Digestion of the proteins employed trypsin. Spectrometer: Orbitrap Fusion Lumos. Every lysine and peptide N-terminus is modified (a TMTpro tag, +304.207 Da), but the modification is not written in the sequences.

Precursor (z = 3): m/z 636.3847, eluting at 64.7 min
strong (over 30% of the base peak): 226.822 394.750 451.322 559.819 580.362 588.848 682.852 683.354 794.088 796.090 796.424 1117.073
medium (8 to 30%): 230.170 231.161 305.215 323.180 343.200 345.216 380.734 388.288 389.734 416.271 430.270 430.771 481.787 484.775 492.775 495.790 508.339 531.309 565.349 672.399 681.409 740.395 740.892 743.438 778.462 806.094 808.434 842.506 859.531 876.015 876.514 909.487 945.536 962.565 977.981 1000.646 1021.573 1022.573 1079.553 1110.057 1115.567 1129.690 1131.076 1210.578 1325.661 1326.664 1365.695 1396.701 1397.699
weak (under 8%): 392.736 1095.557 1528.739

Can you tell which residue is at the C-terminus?
Lysine [K].

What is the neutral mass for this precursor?
1906.132 Da, the result of (m/z minus 1.00728) times 3.

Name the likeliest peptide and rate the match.
RLVDIVEPTEK - 98%

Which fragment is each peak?
y1+ = 451.322, b4++ = 394.750, y2+ = 580.362, b7++ = 565.349, y4+ = 778.462, b7+ = 1129.690, intact tag = 305.215, y3+ = 681.409, y4++ = 389.734, b6+ = 1000.646, b1++ = 231.161